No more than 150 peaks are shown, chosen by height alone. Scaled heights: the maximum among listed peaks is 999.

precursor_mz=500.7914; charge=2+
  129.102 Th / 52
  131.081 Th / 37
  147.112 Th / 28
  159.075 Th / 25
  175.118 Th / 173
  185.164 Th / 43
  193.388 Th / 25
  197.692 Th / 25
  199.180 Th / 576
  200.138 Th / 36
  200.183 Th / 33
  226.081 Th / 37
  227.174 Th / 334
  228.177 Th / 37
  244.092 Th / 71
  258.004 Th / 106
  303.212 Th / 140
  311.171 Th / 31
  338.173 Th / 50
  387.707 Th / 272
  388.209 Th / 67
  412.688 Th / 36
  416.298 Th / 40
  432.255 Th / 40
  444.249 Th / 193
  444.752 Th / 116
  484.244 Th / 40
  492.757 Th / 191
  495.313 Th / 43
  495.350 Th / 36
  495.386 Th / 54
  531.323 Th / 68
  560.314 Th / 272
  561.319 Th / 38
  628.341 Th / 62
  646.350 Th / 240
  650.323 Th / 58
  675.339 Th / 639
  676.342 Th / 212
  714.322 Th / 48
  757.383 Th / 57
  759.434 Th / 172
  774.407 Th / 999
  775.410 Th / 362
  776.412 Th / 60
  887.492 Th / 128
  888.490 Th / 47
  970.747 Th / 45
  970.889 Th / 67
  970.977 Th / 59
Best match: LLVDQEKR (confidence 99%)
Modified residues: none
Elemental formula: C43H77N13O14
Mass error: -3.0 ppm
Share of listed intensity explained: 74%
Cleavages seen: 7 of 7
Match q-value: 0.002
Observed mass: 999.568 Da
Fragment annotation: 175.118 [y(1)], 303.212 [y(2)], 432.255 [y(3)], 560.314 [y(4)], 675.339 [y(5)], 338.173 [y(5)(2+)], 774.407 [y(6)], 387.707 [y(6)(2+)], 887.492 [y(7)], 444.249 [y(7)(2+)], 227.174 [b(2)], 757.383 [y(6)-NH3], 199.180 [a(2)], 244.092 [int. DQ], 200.183 [a(2) 13C], 228.177 [b(2) 13C], 388.209 [y(6)(2+) 13C], 444.752 [y(7)(2+) 13C], 561.319 [y(4) 13C], 676.342 [y(5) 13C], 775.410 [y(6) 13C], 776.412 [y(6) 13C2], 888.490 [y(7) 13C]

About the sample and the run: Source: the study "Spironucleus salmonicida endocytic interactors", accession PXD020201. The biological material was derived from Spironucleus salmonicida. The sample: extract: native anti-HA co-immunoprecipitation eluate. Protease: trypsin. Spectra were acquired on Orbitrap Fusion Lumos.